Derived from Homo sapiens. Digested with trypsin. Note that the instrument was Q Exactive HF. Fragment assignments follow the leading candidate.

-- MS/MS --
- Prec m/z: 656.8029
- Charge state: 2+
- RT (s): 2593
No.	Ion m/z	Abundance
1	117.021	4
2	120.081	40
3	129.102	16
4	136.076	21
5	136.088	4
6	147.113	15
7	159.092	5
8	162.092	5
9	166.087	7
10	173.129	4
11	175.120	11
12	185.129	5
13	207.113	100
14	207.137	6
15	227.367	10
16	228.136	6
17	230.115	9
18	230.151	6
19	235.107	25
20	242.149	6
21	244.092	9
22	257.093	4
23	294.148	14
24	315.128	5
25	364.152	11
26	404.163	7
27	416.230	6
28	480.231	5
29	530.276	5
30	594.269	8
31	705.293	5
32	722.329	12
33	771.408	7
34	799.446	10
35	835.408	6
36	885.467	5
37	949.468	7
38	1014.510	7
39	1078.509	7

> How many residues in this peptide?
Residues: 10.

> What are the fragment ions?
147.11 = y1 +K | 294.15 = y2 +M[Oxidation] | 480.23 = y3 +W | 594.27 = y4 +N | 722.33 = y5 +Q | 835.41 = y6 +I | 949.47 = y7 +N | 1078.51 = y8 +E | 235.11 = b2 +SF | 364.15 = b3 +E | 129.10 = y1-H2O | 230.15 = y2-CH4SO | 416.23 = y3-CH4SO | 530.28 = y4-CH4SO | 705.29 = y5-NH3 | 207.11 = a2 | 228.14 = int(NI) | 242.15 = int(IQ) | 244.09 = int(EN) | 120.08 = F immonium | 159.09 = W immonium

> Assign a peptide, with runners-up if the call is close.
SFENIQNWM[Oxidation]K
Posterior probability: 99%

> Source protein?
Ras-related protein Rab-13 (RAB13, P51153), residues 95 to 104.

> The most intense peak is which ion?
m/z 207.113 is due to a2, that is, the first 2 residues (SF), charge 1+, minus CO.